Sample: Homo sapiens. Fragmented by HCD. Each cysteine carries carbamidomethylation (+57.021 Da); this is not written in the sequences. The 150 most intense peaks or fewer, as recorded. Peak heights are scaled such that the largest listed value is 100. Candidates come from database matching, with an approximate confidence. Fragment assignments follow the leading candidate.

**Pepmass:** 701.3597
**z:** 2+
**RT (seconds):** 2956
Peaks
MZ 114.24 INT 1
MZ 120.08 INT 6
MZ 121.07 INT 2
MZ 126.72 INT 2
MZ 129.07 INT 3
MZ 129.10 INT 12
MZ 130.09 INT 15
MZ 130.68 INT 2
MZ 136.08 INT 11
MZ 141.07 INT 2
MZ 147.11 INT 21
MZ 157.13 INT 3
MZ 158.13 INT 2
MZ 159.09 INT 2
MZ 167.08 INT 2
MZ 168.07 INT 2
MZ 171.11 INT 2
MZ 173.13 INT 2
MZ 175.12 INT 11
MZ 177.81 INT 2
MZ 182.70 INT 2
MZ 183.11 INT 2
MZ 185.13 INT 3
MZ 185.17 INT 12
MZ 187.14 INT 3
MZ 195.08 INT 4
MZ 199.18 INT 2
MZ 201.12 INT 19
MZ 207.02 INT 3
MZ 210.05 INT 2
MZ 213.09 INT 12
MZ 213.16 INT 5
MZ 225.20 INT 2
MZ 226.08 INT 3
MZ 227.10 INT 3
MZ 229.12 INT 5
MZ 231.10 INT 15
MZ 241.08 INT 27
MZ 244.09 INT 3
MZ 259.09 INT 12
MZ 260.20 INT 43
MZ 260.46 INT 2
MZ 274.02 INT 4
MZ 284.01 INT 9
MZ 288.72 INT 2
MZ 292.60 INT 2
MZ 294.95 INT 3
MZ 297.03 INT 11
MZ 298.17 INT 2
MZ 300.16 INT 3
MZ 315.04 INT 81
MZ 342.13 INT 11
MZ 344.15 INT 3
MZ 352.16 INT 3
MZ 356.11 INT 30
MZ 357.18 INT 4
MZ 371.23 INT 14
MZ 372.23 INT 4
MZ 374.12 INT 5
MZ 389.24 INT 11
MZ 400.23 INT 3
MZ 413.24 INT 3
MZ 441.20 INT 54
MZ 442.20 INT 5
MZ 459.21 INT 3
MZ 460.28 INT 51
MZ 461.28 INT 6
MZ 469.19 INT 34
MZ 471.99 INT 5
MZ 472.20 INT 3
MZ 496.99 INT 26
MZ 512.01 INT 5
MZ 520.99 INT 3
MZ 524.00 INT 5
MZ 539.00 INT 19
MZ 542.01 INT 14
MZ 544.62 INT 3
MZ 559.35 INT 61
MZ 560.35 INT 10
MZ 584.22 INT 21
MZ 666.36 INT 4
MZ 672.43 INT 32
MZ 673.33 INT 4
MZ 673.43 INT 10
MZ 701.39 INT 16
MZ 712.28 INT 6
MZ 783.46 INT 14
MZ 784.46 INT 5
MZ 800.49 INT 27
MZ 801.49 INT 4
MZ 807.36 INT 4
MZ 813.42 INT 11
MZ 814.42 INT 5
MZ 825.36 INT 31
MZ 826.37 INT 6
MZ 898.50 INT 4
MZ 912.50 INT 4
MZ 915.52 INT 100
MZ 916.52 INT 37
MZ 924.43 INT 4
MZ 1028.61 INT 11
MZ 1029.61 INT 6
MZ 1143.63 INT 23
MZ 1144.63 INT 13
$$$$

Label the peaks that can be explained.
147.11 is y1; 260.20 is y2; 389.24 is y3; 460.28 is y4; 559.35 is y5; 672.43 is y6; 800.49 is y7; 915.52 is y8; 1028.61 is y9; 1143.63 is y10; 259.09 is b2; 374.12 is b3; 129.10 is y1-H2O; 130.09 is y1-NH3; 371.23 is y3-H2O; 783.46 is y7-NH3; 898.50 is y8-NH3; 241.08 is b2-H2O; 356.11 is b3-H2O; 469.19 is b4-H2O; 584.22 is b5-H2O; 712.28 is b6-H2O; 825.36 is b7-H2O; 924.43 is b8-H2O; 231.10 is a2; 171.11 is internal VA; 185.17 is internal IV-CO; 201.12 is internal DI-CO; 213.16 is internal IV; 229.12 is internal DI; 244.09 is internal DQ; 300.16 is internal VAE; 344.15 is internal DID; 357.18 is internal IDQ; 413.24 is internal IVAE; 472.20 is internal DIDQ; 372.23 is y3-H2O isotope; 461.28 is y4 isotope; 560.35 is y5 isotope; 784.46 is y7-NH3 isotope; 801.49 is y7 isotope; 826.37 is b7-H2O isotope; 916.52 is y8 isotope; 1029.61 is y9 isotope

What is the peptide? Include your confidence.
  EEDIDQIVAEIK 0.99

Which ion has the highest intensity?
Ion: y8. m/z: 915.52. Corresponds to the last 8 residues (DQIVAEIK), charge 1+.

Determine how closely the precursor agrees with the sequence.
A theoretical m/z of 701.3590 puts the error at +1.0 ppm.

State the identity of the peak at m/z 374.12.
It is b3 at m/z 374.12: the first 3 residues (EED), charge 1+.

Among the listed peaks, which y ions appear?
y1, y2, y3, y4, y5, y6, y7, y8, y9 and y10.